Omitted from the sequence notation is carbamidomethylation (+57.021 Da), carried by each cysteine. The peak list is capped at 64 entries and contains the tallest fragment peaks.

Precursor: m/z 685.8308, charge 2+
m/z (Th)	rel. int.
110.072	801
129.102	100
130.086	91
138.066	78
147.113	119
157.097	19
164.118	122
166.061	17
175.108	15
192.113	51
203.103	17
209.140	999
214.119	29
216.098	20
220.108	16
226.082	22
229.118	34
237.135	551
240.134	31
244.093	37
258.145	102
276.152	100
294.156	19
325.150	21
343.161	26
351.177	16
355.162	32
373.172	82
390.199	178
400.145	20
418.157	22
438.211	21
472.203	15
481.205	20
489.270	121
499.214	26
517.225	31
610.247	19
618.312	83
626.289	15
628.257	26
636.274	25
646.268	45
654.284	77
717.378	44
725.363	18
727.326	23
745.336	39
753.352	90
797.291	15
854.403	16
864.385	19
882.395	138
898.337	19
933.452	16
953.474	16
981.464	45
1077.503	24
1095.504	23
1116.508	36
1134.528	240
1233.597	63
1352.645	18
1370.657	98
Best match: HVGGSSEVEVNEK
Confidence: 0.99
Alternatives: none close
Modifications: none; Elemental formula: C56H91N17O23; Calculated monoisotopic mass: 1369.6474 Da; Error: -0.2 ppm; Intensity explained: 87%; Bonds covered: 11 of 12; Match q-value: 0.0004
Assignments: 110.072 imm. H; 129.102 y1-H2O+; 130.086 y1-NH3+; 147.113 y1+; 157.097 internal-VG; 209.140 a2+; 214.119 internal-VN; 216.098 internal-NE-CO; 226.082 internal-NE-H2O; 229.118 internal-EV; 237.135 b2+; 244.093 internal-NE; 258.145 y2-H2O+; 276.152 y2+; 294.156 b3+; 325.150 internal-EVN-H2O; 343.161 internal-EVN; 351.177 b4+; 373.172 y3-NH3+; 390.199 y3+; 438.211 b5+; 472.203 internal-EVNE; 489.270 y4+; 618.312 y5+; 626.289 a7+; 636.274 b7-H2O+; 654.284 b7+; 717.378 y6+; 725.363 a8+; 753.352 b8+; 854.403 a9+; 864.385 b9-H2O+; 882.395 b9+; 933.452 y8+; 953.474 a10+; 981.464 b10+; 1077.503 y10+; 1095.504 b11+; 1116.508 y11-H2O+; 1134.528 y11+; 1233.597 y12+; 1370.657 p+

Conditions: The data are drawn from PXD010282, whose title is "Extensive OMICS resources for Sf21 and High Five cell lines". Organisms in this study: Spodoptera frugiperda and Trichoplusia ni. Sample details: strain: Sf21; material: cells; extract: tryptic peptides, high pH reversed-phase prefractionated; method: MaxQuant Andromeda peak list, HCD FTMS. Proteins were digested with trypsin. Note that fragments of known charge are reported as if singly charged.